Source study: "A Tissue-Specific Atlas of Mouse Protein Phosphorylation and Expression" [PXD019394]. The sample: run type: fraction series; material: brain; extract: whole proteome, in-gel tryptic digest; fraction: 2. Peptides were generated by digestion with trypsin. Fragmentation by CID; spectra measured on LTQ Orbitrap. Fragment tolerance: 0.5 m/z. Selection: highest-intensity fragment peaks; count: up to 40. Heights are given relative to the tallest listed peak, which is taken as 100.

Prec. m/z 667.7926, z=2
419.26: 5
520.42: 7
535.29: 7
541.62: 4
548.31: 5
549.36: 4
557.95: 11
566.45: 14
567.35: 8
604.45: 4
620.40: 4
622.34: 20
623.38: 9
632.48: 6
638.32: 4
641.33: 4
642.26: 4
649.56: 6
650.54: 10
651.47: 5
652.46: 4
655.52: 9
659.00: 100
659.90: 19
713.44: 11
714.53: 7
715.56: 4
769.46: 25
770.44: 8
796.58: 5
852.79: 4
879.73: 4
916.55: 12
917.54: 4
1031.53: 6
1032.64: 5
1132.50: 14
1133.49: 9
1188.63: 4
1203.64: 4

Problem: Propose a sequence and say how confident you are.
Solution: MATDFFSC(+57.02)VEK (near certain, 99%)

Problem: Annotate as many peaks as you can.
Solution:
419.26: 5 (b4)
520.42: 7 (?)
535.29: 7 (y4)
541.62: 4 (?)
548.31: 5 (b5-H2O)
549.36: 4 (?)
557.95: 11 (y9-H2O 2+)
566.45: 14 (b5)
567.35: 8 (?)
604.45: 4 (y5-H2O)
620.40: 4 (?)
622.34: 20 (y5)
623.38: 9 (y5 M+1)
632.48: 6 (?)
638.32: 4 (?)
641.33: 4 (?)
642.26: 4 (?)
649.56: 6 (?)
650.54: 10 (?)
651.47: 5 (?)
652.46: 4 (?)
655.52: 9 (?)
659.00: 100 (precursor-H2O 2+)
659.90: 19 (?)
713.44: 11 (b6)
714.53: 7 (?)
715.56: 4 (?)
769.46: 25 (y6)
770.44: 8 (y6 M+1)
796.58: 5 (?)
852.79: 4 (?)
879.73: 4 (?)
916.55: 12 (y7)
917.54: 4 (y7 M+1)
1031.53: 6 (?)
1032.64: 5 (?)
1132.50: 14 (y9)
1133.49: 9 (y9 M+1)
1188.63: 4 (b10)
1203.64: 4 (y10)

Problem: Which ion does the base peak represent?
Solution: At m/z 659.00 the ion is precursor-H2O 2+, which denotes the whole peptide after loss of water.

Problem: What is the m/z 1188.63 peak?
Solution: At m/z 1188.63: b10, corresponding to the first 10 residues (MATDFFSCVE), charge 1+.

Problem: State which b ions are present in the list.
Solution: b4, b5, b6 and b10.

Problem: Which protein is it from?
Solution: Autophagy-related protein 2 homolog B (Atg2b, Q80XK6), residues 538 to 548.